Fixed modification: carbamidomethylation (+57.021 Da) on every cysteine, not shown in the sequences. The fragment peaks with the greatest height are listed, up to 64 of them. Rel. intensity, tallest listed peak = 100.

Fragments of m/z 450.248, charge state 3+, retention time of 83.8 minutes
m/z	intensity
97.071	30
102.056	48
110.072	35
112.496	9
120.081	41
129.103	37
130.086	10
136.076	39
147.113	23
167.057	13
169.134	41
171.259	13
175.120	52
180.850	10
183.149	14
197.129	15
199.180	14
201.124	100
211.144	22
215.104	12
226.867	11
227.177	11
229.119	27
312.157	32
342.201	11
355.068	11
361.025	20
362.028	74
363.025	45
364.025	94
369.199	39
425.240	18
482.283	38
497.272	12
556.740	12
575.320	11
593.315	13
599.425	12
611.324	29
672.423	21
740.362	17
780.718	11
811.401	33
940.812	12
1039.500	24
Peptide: LPVDLAEELGHR
Probability correct: 99%
Modified residues: none
Chemical formula: C59H97N17O19
Matched intensity: 34%
Backbone bonds with an ion: 9 of 11
Protein's organism: Homo sapiens
Observed mass: 1347.722 Da
Ions assigned:
97.071	30	n/a
102.056	48	immonium E
110.072	35	immonium H
112.496	9	n/a
120.081	41	n/a
129.103	37	n/a
130.086	10	n/a
136.076	39	n/a
147.113	23	n/a
167.057	13	n/a
169.134	41	n/a
171.259	13	n/a
175.120	52	y1
180.850	10	n/a
183.149	14	a2
197.129	15	n/a
199.180	14	n/a
201.124	100	n/a
211.144	22	b2
215.104	12	n/a
226.867	11	n/a
227.177	11	n/a
229.119	27	n/a
312.157	32	int PVD
342.201	11	n/a
355.068	11	n/a
361.025	20	n/a
362.028	74	n/a
363.025	45	n/a
364.025	94	n/a
369.199	39	y3
425.240	18	b4
482.283	38	y4
497.272	12	n/a
556.740	12	n/a
575.320	11	n/a
593.315	13	y5-H2O
599.425	12	n/a
611.324	29	y5
672.423	21	n/a
740.362	17	y6
780.718	11	n/a
811.401	33	y7
940.812	12	n/a
1039.500	24	y9

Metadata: Species sampled: Homo sapiens. Experimental condition: treatment: bait: dsDNA with 8-oxo-riboG. The digest was prepared with trypsin. Mass spectrometer Q Exactive, fragmentation HCD.